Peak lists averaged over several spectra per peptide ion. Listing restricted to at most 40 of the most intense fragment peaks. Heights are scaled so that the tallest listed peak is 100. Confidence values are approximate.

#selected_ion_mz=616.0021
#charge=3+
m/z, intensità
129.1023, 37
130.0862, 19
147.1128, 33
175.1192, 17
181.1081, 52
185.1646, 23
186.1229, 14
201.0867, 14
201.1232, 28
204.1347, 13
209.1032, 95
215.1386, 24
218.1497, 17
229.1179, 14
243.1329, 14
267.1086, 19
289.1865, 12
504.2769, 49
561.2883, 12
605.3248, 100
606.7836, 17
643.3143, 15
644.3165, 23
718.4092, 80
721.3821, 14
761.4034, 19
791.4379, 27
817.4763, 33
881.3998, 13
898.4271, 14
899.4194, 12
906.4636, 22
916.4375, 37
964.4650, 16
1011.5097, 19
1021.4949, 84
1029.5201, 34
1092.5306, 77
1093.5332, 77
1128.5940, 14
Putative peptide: EVETK[Carbamidomethyl]SAGGIVLTGSAAAK, probability 35%; else EVE[Carbamidomethyl]TKSAGGIVLTGSAAAK, probability 30%; else [Carbamidomethyl]-EVETKSAGGIVLTGSAAAK, probability 25%
From protein: Co-chaperonin GroES (groES, P0A6F9)
Species: Escherichia coli
Interpreted peaks for the leading candidate: y7 605.3248, y8 718.4092, y6 504.2769, y1-H2O 129.1023, b9 916.4375, b10 1029.5201, y9 817.4763, y1 147.1128, a2 201.1232, internal LT 215.1386, y1-NH3 130.0862, b10-H2O 1011.5097, y2 218.1497, b9-H2O 898.4271, b2 229.1179, b11 1128.5940, y3 289.1865, b9-H2O M+1 899.4194

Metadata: The sample under study is from Escherichia coli. The technique used to fragment the peptides was HCD.